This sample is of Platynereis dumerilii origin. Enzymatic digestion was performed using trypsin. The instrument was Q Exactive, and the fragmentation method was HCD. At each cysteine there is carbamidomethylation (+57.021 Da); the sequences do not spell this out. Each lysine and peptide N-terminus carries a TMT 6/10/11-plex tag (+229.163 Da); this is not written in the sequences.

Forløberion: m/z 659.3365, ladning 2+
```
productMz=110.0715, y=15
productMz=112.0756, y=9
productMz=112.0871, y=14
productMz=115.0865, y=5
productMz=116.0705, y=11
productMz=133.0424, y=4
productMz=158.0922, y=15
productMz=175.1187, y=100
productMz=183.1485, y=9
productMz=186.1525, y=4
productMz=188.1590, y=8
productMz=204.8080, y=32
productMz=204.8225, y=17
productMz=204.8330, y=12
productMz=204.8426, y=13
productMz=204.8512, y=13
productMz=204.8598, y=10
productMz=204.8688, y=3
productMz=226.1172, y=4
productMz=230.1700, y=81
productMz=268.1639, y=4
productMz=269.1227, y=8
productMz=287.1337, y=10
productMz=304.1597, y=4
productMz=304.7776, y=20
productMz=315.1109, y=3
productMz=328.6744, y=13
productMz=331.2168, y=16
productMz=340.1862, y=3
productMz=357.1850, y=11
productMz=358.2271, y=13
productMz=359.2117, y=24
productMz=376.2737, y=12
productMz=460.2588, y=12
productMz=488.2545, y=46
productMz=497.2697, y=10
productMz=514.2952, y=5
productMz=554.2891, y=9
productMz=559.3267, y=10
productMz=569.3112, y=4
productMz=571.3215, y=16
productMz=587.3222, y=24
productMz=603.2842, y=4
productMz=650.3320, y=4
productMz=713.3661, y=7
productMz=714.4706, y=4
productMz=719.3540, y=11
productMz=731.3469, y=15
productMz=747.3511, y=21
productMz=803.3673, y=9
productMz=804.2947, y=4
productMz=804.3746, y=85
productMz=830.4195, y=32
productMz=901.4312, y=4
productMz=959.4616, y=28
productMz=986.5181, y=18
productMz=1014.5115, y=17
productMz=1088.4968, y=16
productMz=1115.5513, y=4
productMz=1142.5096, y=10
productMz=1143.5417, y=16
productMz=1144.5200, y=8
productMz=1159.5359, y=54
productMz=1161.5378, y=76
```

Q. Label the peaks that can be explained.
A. immonium R-NH3 (112.09) | immonium C(cam) (133.04) | y1-NH3 (158.09) | y1 (175.12) | tag ion (230.17) | GPL internal (268.16) | y2-NH3 (287.13) | y2 (304.16) | CGP internal (315.11) | a1 (331.22) | PLE internal (340.19) | b1 (359.21) | a2 (460.26) | b2 (488.25) | y4-NH3 (497.27) | y4 (514.30) | y5-NH3 (554.29) | a3 (559.33) | b3-H2O (569.31) | y5 (571.32) | b3 (587.32) | prec-H2O++ (650.33) | a4 (719.35) | y6 (731.35) | b4 (747.35) | b5 (804.37) | y7 (830.42) | b6 (901.43) | y8 (959.46) | a7 (986.52) | b7 (1014.51) | a8 (1115.55) | b8 (1143.54)

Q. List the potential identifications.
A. EEVCGPLER
Conf.: 99%

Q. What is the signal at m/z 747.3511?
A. m/z: 747.3511 | Ion: b4 | Description: the first 4 residues (EEVC), charge 1+

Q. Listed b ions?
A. b1, b2, b3, b4, b5, b6, b7 and b8.